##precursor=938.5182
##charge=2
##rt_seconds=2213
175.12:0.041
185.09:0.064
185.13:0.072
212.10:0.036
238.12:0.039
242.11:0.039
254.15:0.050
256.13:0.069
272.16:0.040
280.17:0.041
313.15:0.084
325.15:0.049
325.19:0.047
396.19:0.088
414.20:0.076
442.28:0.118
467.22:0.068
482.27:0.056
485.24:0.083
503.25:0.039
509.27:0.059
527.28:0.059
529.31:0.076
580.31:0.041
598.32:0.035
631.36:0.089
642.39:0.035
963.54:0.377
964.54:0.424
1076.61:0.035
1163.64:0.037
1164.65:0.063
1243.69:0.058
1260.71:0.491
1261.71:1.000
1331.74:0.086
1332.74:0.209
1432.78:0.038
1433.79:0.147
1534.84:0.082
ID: IASATTAPSIPSHLSPGLR - 0.99
PTMs: none | Theoretical neutral mass: 1875.0214 Da | Precursor error: +0.2 ppm | Share of listed intensity explained: 49% | Bonds covered: 12 of 18 | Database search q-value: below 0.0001 | Taxon: Mus musculus | Stretches of unproven order: I1-A2, A4-T5, P11-H13, P16-L18
Labelled peaks: 1260.71 [y12], 964.54 [y9+i], 963.54 [y9], 442.28 [y4], 1331.74 [y13], 529.31 [y5], 185.13 [b2], 256.13 [int. APS], 527.28 [b6-H2O], 482.27 [y9^2], 254.15 [b3-H2O], 325.19 [b4-H2O], 175.12 [y1], 272.16 [b3], 242.11 [int. SPG], 238.12 [int. APS-H2O], 1432.78 [y14], 1163.64 [y11], 642.39 [y6], 1076.61 [y10], 598.32 [b7-H2O]

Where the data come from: The sample analysed here came from Mus musculus. Sample details: material: keratinocytes; genotype: Cre-inducible TurboID-MAP3K1 transgenic. Protein digestion was performed with trypsin. Setup: Orbitrap Eclipse, HCD.